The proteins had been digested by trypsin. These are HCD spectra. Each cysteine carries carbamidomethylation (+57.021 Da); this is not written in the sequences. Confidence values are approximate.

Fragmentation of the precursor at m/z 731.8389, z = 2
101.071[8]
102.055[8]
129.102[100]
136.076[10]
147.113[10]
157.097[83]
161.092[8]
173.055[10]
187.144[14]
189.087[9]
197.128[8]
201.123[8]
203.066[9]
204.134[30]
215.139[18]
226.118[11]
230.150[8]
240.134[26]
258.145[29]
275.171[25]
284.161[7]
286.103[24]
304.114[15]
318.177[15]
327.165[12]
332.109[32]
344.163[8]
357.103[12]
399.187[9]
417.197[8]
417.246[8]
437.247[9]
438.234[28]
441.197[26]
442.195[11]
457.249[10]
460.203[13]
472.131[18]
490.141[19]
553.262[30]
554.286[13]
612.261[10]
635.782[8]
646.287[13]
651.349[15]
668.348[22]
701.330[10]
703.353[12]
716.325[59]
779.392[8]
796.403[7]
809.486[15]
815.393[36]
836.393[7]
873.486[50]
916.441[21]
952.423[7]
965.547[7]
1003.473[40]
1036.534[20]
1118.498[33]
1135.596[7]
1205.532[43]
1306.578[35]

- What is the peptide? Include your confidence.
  {"[Carbamyl]-LTSDSTVYDYAGK": "99%"}

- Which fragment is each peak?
  * 147.113 = y1
* 204.134 = y2
* 275.171 = y3
* 438.234 = y4
* 553.262 = y5
* 716.325 = y6
* 815.393 = y7
* 916.441 = y8
* 1003.473 = y9
* 1118.498 = y10
* 1205.532 = y11
* 1306.578 = y12
* 157.097 = b1
* 258.145 = b2
* 460.203 = b4
* 240.134 = b2-H2O
* 327.165 = b3-H2O
* 442.195 = b4-H2O
* 129.102 = a1
* 230.150 = a2
* 161.092 = TS-CO internal
* 189.087 = TS internal
* 201.123 = TV internal
* 203.066 = SD internal
* 286.103 = TSD-H2O internal
* 304.114 = TSD internal
* 136.076 = imm(Y)

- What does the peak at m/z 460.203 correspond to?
  The ion b4 gives the peak at m/z 460.203; it corresponds to the first 4 residues (LTSD), charge 1+.

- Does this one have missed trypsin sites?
  No missed cleavages.

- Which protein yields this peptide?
  Cytochrome c oxidase subunit 7A2-like, mitochondrial (COX7A2L, O14548), residues 45 to 57.